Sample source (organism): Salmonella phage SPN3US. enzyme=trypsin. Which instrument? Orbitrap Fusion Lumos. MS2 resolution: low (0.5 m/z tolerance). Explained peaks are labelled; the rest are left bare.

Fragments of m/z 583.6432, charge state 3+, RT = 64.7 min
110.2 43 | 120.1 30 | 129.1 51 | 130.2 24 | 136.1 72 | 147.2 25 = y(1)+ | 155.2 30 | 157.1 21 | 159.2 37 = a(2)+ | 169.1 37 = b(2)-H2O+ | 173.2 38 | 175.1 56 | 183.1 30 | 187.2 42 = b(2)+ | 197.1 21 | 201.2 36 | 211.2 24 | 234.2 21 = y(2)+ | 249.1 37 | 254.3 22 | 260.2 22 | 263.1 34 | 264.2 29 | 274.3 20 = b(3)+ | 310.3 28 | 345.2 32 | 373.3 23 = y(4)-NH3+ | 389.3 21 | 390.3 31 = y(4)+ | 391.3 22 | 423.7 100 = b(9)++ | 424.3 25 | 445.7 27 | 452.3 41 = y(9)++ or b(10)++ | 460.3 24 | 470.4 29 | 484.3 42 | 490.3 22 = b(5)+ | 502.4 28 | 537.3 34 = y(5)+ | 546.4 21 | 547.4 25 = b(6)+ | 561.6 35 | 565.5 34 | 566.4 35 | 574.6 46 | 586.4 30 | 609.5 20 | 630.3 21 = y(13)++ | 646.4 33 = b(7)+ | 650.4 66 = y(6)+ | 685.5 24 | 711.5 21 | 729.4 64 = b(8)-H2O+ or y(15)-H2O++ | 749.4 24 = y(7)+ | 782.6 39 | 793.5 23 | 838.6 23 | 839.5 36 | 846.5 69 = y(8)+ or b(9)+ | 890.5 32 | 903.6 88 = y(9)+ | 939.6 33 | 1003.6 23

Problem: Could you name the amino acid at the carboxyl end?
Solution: Lysine (K).

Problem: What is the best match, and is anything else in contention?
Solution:
* VSSSEGVTVGPVLM(ox)GVSK (confidence 99%)

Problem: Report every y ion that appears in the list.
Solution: y1, y2, y4, y5, y6, y7, y9 and y13.

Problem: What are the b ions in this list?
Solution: b2, b3, b5, b6, b7 and b9.